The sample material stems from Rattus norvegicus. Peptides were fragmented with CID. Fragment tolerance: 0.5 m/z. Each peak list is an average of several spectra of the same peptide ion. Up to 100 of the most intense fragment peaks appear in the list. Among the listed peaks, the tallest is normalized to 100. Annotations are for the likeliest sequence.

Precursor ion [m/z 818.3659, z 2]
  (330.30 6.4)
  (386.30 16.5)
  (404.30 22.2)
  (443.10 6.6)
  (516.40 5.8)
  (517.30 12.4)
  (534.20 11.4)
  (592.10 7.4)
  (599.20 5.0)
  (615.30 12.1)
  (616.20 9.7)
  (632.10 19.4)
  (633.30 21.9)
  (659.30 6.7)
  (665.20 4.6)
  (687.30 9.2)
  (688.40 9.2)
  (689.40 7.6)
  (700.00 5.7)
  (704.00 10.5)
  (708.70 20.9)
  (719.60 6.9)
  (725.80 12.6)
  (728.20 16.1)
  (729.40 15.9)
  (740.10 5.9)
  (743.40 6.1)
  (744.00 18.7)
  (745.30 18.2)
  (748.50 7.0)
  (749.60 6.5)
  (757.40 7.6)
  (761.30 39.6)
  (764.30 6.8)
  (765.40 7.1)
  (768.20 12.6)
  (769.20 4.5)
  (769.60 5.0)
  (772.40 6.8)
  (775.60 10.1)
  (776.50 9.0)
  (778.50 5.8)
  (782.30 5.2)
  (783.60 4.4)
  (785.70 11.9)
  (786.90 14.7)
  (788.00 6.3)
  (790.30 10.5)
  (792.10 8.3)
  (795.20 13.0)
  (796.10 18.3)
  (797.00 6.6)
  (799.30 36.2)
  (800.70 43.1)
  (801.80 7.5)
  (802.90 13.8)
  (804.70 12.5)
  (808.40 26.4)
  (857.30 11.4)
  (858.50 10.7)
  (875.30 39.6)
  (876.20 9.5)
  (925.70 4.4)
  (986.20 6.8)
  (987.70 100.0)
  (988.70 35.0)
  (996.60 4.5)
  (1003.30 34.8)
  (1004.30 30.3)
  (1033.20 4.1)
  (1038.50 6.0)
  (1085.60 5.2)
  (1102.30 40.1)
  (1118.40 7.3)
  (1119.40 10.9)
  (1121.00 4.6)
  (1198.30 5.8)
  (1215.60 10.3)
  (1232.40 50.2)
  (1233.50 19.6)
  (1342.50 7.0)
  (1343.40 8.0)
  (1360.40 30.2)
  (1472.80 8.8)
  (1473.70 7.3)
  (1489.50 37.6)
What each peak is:
404.30 y3
517.30 y4
534.20 b5
615.30 b6-H2O
632.10 y5
633.30 b6
761.30 y6 or b7
857.30 b8-H2O or y7-H2O
875.30 y7
876.20 y7 13C
1003.30 y8
1102.30 y9
1119.40 b10
1232.40 b11
1233.50 b11 13C
1342.50 b12-H2O
1343.40 b12-NH3
1360.40 b12
1489.50 b13
Match: TNNGFVQNEDIQEQ
Estimated confidence: very high, 99%
Not ruled out: n/a
Modified residues: none
Theoretical neutral mass: 1634.7172 Da
Backbone bonds with an ion: 8 of 13
Taxon: Rattus norvegicus